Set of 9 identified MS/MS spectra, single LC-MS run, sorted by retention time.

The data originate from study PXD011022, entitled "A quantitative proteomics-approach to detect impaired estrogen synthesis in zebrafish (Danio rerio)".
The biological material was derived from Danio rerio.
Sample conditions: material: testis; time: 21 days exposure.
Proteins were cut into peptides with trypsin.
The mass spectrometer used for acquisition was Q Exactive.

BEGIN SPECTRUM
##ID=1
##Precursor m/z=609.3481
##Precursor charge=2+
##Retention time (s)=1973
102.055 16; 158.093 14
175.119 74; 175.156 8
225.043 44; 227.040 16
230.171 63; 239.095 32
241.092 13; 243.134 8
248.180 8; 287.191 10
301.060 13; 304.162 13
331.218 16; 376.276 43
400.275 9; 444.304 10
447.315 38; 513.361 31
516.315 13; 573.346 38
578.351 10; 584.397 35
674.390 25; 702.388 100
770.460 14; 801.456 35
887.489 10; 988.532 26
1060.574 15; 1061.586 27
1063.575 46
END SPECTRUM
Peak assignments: E immonium 102.055 | y1-NH3 158.093 | y1 175.119 | whole tag 230.171 | y2 304.162 | b1 331.218 | b2 444.304 | y4 516.315 | b3 573.346 | a4 674.390 | b4 702.388 | b5 801.456 | y7 887.489
Shortlist:
1. (+229.16)-TIEEVIER (very strong, 99%)
Bond coverage: 7 of 7 | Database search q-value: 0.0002 | Neutral mass: 1216.682 Da
Likely co-fragmented peptide: (+229.16)-GILAADESTGTMAK(+229.16), charge 3, m/z 608.33; its peaks: y1 376.276 | b2 400.275 | y2 447.315 | b3 513.361 | y3 578.351 | b4 584.397 | b6 770.460

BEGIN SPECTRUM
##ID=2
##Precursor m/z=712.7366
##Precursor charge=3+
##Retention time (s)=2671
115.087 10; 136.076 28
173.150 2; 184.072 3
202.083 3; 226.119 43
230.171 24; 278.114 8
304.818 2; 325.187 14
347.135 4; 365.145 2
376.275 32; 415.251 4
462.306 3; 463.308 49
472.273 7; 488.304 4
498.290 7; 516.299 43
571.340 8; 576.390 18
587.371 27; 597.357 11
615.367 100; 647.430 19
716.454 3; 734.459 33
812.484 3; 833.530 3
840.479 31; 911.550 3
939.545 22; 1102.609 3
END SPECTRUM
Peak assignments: Y immonium 136.076 | int(NS-H2O) 184.072 | int(NS) 202.083 | int(PQ) 226.119 | whole tag 230.171 | int(YN) 278.114 | int(VPQ) 325.187 | int(YNS-H2O) 347.135 | int(YNS) 365.145 | y1 376.275 | b2 415.251 | y2 463.308 | a3 488.304 | b3-H2O 498.290 | b3 516.299 | y3 576.390 | a4 587.371 | b4-H2O 597.357 | b4 615.367 | y4 647.430 | y5-H2O 716.454 | y5 734.459 | a6 812.484 | y6 833.530 | b6 840.479 | a7 911.550 | b7 939.545 | b8 1102.609
Shortlist:
1. (+229.16)-GQTVPQVYNSVSALSK(+229.16) (very strong, 99%)
Bond coverage: 12 of 15 | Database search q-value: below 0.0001 | Neutral mass: 2135.188 Da

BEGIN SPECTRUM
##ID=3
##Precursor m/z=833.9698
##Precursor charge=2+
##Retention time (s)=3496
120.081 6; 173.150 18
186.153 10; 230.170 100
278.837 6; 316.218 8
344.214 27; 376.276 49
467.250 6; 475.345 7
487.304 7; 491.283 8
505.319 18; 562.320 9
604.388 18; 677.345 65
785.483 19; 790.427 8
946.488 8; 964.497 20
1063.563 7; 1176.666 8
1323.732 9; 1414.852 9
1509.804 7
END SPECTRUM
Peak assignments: F immonium 120.081 | whole tag 230.170 | a1 316.218 | b1 344.214 | y1 376.276 | y2-H2O 487.304 | b2 491.283 | y2 505.319 | b3 562.320 | y3 604.388 | b4 677.345 | b5 790.427 | b7-H2O 946.488 | b7 964.497 | b8 1063.563 | y9 1176.666 | y10 1323.732
Shortlist:
1. (+229.16)-NFADLSSVVEK(+229.16) (very strong, 99%)
Bond coverage: 9 of 10 | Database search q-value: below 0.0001 | Neutral mass: 1665.925 Da

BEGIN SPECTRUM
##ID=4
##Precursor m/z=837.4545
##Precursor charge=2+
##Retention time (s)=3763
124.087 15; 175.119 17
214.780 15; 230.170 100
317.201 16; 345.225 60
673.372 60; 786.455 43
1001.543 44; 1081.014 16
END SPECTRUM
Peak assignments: y1 175.119 | whole tag 230.170 | b1 317.201 | y3 345.225 | b5 673.372 | b6 786.455 | y9 1001.543
Shortlist:
1. (+229.16)-SGAIDLPMVTDGIR (strong, 90%)
Bond coverage: 5 of 13 | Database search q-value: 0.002 | Neutral mass: 1672.894 Da

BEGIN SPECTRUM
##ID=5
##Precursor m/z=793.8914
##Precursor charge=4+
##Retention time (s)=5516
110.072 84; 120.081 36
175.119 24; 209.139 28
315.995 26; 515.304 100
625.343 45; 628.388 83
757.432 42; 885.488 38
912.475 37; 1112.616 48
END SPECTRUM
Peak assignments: H immonium 110.072 | F immonium 120.081 | y1 175.119 | b3 515.304 | b9(2+) 625.343 | b4 628.388 | b5 757.432 | b6 885.488 | b14(2+) 912.475 | b8 1112.616
Shortlist:
1. (+229.16)-GLDIEQVQHVVNFDM(+15.99)PSSIDEYVHR (strong, 90%)
Bond coverage: 8 of 24 | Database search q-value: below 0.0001 | Neutral mass: 3171.536 Da

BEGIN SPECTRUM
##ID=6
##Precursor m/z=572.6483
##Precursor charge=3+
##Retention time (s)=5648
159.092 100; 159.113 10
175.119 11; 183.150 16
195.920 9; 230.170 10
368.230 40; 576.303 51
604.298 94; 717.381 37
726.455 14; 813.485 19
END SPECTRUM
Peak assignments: W immonium 159.092 | y1 175.119 | whole tag 230.170 | y3-NH3 368.230 | a4 576.303 | b4 604.298 | b5 717.381 | y6 726.455 | y7 813.485
Shortlist:
1. (+229.16)-MGGELWSVEIPLR (strong, 90%)
Bond coverage: 5 of 12 | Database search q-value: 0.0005 | Neutral mass: 1714.923 Da

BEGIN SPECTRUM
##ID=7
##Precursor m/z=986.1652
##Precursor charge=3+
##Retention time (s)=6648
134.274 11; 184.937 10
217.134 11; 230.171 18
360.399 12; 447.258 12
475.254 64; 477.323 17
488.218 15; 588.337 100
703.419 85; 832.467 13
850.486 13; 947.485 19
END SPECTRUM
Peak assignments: whole tag 230.171 | a2 447.258 | b2 475.254 | y2 477.323 | int(PFDQ) 488.218 | b3 588.337 | y4 703.419 | y5 850.486 | b6 947.485
Shortlist:
1. (+229.16)-NMIPFDQMTIEDLNNTFPETK(+229.16) (strong, 90%)
Bond coverage: 6 of 20 | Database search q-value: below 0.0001 | Neutral mass: 2955.474 Da

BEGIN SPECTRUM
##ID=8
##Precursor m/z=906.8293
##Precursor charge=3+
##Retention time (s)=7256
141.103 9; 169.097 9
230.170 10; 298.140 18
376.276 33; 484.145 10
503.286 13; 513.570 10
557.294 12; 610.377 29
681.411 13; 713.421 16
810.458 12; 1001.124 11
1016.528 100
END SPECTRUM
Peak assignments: int(PA-CO) 141.103 | int(PA) 169.097 | whole tag 230.170 | int(PAE) 298.140 | y1 376.276 | b2 503.286 | y3 610.377 | y4 681.411 | b4 713.421 | y5 810.458 | b7 1016.528
Shortlist:
1. (+229.16)-C(+57.02)LPLSTDPAEAIAIGAVEASFK(+229.16) (strong, 90%)
Bond coverage: 7 of 21 | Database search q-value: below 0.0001 | Neutral mass: 2717.466 Da

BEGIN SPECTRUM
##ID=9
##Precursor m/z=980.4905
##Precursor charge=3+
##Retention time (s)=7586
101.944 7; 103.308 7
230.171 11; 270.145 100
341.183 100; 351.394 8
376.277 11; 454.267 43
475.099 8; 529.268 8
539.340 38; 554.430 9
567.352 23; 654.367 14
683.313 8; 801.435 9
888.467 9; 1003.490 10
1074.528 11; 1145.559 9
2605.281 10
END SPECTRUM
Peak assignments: whole tag 230.171 | b3 270.145 | b4 341.183 | y1 376.277 | b5 454.267 | y2 539.340 | b6 567.352 | y3 654.367 | y4 801.435 | y5 888.467 | y6 1003.490 | y7 1074.528 | y8 1145.559
Shortlist:
1. (+42.01)-AVGALLAAADVDAALAAC(+57.02)QAADSFDYK(+229.16) (strong, 90%)
Bond coverage: 12 of 26 | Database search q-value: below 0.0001 | Neutral mass: 2938.450 Da